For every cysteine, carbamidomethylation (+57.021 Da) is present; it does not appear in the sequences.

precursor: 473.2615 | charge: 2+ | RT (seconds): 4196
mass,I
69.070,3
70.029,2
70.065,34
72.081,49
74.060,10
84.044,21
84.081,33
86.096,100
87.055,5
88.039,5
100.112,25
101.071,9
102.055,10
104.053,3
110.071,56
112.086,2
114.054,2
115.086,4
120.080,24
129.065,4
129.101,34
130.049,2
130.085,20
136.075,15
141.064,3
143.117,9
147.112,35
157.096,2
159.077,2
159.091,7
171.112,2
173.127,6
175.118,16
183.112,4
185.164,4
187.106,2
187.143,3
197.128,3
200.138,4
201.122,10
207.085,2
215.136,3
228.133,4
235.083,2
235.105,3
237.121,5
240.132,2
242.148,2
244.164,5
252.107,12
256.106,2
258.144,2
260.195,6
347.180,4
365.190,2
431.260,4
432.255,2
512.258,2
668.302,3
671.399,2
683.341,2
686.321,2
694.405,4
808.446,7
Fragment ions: 147.112 -> y1, 260.195 -> y2, 694.405 -> y6, 808.446 -> y7, 252.107 -> b2, 365.190 -> b3, 512.258 -> b4, 686.321 -> b6, 129.101 -> y1-H2O, 130.085 -> y1-NH3, 235.083 -> b2-NH3, 347.180 -> b3-H2O, 173.127 -> internal-SI-CO, 183.112 -> internal-SI-H2O, 200.138 -> internal-NL-CO, 201.122 -> internal-SI, 228.133 -> internal-NL, 235.105 -> internal-FS, 84.081 -> Imm-K-NH3, 86.096 -> Imm-L/I, 87.055 -> Imm-N, 110.071 -> Imm-H, 120.080 -> Imm-F
Best match: HNLFSSIK, 0.99
Modified residues: none
Formula: C43H68N12O12
Monoisotopic mass: 944.5080 Da
Precursor mass error: +0.5 ppm
Explained intensity: 57%
Bonds covered: 6 of 7
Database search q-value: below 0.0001
Source protein: Vacuolar protein sorting-associated protein 41 homolog (Vps41, Q5KU39)
Neutral mass: 944.508 Da

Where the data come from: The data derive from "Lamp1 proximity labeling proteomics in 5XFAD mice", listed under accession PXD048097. The specimen is from Mus musculus. Sample details: treatment: proximity labeling with Lamp1 bait. Digestion was done with trypsin. Spectra were acquired by HCD fragmentation; the instrument was Q Exactive.